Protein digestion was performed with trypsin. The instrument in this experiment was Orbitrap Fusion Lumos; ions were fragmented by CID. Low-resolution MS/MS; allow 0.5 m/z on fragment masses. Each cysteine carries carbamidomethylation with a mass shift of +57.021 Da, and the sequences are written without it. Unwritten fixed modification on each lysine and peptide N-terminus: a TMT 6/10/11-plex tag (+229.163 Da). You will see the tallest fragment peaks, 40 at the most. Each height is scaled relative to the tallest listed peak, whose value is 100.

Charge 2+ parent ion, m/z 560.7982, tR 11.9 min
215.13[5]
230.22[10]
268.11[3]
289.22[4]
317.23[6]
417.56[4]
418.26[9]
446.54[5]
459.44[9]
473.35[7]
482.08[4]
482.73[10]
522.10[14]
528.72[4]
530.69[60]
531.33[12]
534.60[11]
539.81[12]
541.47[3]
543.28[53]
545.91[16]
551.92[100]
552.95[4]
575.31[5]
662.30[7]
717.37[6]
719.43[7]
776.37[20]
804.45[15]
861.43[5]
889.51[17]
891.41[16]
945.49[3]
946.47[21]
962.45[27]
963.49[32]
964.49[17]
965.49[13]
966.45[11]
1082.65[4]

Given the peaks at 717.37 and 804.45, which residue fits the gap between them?
The residue matching the gap of 87.08 is serine (S), residue mass 87.03.

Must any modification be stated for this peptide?
The answer is no.

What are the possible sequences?
- SSGNSGGLGR - 0.99

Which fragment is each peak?
y2-17 (215.13); y5(2+) (230.22); a1 (289.22); b1 (317.23); y5 (459.44); prec-18(2+) (551.92); b4 (575.31); b5 (662.30); y8 (717.37); b6 (719.43); b7 (776.37); y9 (804.45); a8 (861.43); b8 (889.51); b9 (946.47)

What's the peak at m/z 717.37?
You are looking at y8 at m/z 717.37, which corresponds to the last 8 residues (GNSGGLGR), charge 1+.